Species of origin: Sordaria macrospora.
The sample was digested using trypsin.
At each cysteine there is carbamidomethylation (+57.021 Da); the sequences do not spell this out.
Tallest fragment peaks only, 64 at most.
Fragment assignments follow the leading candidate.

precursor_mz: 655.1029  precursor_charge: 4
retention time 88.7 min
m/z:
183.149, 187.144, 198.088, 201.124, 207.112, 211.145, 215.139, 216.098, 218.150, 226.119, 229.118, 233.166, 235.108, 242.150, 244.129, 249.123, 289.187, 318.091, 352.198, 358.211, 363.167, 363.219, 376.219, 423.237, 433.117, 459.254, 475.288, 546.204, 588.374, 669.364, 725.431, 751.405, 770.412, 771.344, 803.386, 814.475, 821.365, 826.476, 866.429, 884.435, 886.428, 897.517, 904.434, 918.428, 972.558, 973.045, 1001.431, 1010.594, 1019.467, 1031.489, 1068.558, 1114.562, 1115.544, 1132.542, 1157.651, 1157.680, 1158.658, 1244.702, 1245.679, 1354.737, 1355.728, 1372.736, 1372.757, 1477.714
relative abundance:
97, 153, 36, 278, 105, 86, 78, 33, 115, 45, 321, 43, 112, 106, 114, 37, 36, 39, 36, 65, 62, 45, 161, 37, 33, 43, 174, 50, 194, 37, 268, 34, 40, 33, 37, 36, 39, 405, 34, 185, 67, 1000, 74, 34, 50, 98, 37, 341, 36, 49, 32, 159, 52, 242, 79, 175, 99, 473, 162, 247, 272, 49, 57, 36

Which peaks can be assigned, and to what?
m/z 218.150: y2
m/z 289.187: y3
m/z 376.219: y4
m/z 475.288: y5
m/z 588.374: y6
m/z 725.431: y7
m/z 363.219: y7++
m/z 826.476: y8
m/z 897.517: y9
m/z 1010.594: y10
m/z 1157.680: y11
m/z 1244.702: y12
m/z 1372.757: y13
m/z 972.558: y18++
m/z 229.118: b2
m/z 546.204: b5
m/z 771.344: b7
m/z 884.435: b8
m/z 1031.489: b9
m/z 1132.542: b10
m/z 358.211: y4-H2O
m/z 1354.737: y13-H2O
m/z 1355.728: y13-NH3
m/z 866.429: b8-H2O
m/z 201.124: a2
m/z 183.149: int PI-CO
m/z 187.144: int TL-CO
m/z 198.088: int QS-H2O
m/z 207.112: int SF-CO
m/z 211.145: int PI
m/z 215.139: int TL
m/z 216.098: int QS
m/z 235.108: int SF
m/z 242.150: int LQ
m/z 244.129: int DK
m/z 249.123: int FT
m/z 318.091: int DSD
m/z 352.198: int THI
m/z 363.167: int QSF
m/z 423.237: int IATH
m/z 433.117: int DSDD

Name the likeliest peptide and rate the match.
LDSDDKPIFTLQSFIATHIVSAAK 0.99

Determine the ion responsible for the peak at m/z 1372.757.
Ion: y13. m/z: 1372.757. Corresponds to the last 13 residues (QSFIATHIVSAAK), charge 1+.

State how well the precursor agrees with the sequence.
Calculated m/z: 655.1023; error: +1.0 ppm.

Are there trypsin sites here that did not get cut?
None.

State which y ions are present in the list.
y2, y3, y4, y5, y6, y7, y8, y9, y10, y11, y12, y13 and y18.